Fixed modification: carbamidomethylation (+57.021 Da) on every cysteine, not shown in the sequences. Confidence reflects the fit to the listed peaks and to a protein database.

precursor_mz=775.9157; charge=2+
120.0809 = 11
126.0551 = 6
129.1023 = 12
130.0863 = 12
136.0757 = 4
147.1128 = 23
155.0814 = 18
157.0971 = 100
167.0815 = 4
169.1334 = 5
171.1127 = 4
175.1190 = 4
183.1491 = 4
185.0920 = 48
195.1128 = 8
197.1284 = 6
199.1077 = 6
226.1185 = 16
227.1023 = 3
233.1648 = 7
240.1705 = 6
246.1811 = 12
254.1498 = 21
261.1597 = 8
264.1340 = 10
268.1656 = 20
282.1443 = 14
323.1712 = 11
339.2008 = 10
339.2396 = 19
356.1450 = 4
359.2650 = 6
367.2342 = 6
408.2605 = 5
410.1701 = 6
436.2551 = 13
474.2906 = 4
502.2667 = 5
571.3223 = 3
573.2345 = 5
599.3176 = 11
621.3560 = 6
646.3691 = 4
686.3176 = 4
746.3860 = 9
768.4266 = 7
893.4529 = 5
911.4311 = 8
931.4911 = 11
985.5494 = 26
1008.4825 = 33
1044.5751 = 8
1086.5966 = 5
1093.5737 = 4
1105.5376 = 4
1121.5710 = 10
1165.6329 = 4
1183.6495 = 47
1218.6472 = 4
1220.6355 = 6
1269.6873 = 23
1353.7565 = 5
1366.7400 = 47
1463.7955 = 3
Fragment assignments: Imm-F (120.0809) | y1-18 (129.1023) | y1-17 (130.0863) | Imm-Y (136.0757) | y1 (147.1128) | a2 (157.0971) | b2-18 (167.0815) | b2 (185.0920) | PP internal (195.1128) | PQ internal (226.1185) | y2 (246.1811) | a3 (254.1498) | b3-18 (264.1340) | b3 (282.1443) | PPQ internal (323.1712) | PQI internal (339.2008) | y3 (359.2650) | FFD internal (410.1701) | PPQI internal (436.2551) | y4 (474.2906) | PQIY internal (502.2667) | YFFD internal (573.2345) | PPQIY internal (599.3176) | y5 (621.3560) | PPQIYF internal (746.3860) | y6 (768.4266) | y7 (931.4911) | y8 (1044.5751) | y10 (1269.6873) | y11 (1366.7400) | y12 (1463.7955)
Top candidate: SPPPQIYFFDIVK (secure)
Modifications: none | Elemental formula: C77H111N15O19 | Explained intensity: 61% | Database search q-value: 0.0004 | Taxon: Spodoptera frugiperda | Precursor neutral mass: 1549.817 Da

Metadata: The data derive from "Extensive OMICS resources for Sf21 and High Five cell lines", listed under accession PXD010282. The study's record names Spodoptera frugiperda and Trichoplusia ni. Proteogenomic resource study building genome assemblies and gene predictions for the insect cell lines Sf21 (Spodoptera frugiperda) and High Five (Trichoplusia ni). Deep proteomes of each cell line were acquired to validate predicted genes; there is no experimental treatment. The sample: strain: Sf21; material: cells; extract: tryptic peptides, high pH reversed-phase prefractionated; method: MaxQuant Andromeda peak list, HCD FTMS. The protein sample was treated with trypsin for digestion. Fragment m/z values are singly charged equivalents where a charge could be assigned, and as recorded otherwise.